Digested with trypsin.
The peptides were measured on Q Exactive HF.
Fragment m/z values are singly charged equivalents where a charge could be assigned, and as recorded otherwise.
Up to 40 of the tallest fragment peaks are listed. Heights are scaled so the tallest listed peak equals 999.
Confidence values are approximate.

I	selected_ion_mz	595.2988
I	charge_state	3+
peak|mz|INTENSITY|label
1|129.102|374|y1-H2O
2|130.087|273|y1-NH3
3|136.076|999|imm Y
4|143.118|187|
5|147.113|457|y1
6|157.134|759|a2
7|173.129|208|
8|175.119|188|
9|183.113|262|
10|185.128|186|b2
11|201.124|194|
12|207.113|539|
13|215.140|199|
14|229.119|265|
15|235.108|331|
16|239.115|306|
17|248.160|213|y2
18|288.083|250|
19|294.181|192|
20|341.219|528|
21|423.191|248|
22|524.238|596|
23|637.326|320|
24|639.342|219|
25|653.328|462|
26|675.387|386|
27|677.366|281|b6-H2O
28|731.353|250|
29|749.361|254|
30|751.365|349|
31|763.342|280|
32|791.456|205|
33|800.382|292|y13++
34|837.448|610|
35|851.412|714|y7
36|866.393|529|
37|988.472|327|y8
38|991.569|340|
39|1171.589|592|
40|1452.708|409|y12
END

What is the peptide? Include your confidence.
AIFSYLTHPDDIYTK, probability 0.99

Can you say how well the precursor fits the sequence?
Using the theoretical m/z of 595.3016, one obtains an error of -4.6 ppm.